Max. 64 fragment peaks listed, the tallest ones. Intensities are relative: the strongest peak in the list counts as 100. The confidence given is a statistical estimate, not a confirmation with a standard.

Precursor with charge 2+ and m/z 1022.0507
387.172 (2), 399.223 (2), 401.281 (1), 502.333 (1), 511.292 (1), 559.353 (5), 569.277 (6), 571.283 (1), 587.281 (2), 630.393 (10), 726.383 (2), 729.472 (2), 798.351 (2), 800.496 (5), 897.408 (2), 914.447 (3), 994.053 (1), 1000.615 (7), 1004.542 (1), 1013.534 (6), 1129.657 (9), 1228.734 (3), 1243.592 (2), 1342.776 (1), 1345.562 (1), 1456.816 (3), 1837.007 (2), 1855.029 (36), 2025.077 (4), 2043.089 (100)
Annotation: 387.172 -> b4+, 399.223 -> int. PTTV, 401.281 -> y3+, 502.333 -> y4+, 559.353 -> y5+, 569.277 -> b6-H2O+, 587.281 -> b6+, 630.393 -> y6+, 729.472 -> y7+, 798.351 -> b8-NH3+, 800.496 -> y8+, 897.408 -> b9-NH3+, 914.447 -> b9+, 1000.615 -> y10+, 1013.534 -> precursor-NH3++, 1129.657 -> y11+, 1228.734 -> y12+, 1243.592 -> b12+, 1342.776 -> y13+, 1456.816 -> y14+, 1837.007 -> y18-H2O+, 1855.029 -> y18+, 2043.089 -> precursor+
Top hit: GMPTTVNNVESIAVAGTILR
Posterior probability: 0.99
Competing matches: none in contention
Modifications: none
Chemical formula: C87H151N25O29S
Monoisotopic mass: 2042.0830 Da
Precursor error: +1.9 ppm
Backbone bonds with an ion: 13 of 19
From protein: NADH-quinone oxidoreductase subunit F (nuoF, A0A0H3C9B9)
Taxon: Caulobacter vibrioides
Cleavage: one end was not made by the enzyme

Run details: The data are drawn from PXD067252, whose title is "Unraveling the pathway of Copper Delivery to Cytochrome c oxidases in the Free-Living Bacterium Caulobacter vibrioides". The biological material was derived from Caulobacter vibrioides NA1000. Conditions of this sample: strain: NA1000; material: whole cells. Cleaved with trypsin. Mass spectrometer: timsTOF Pro.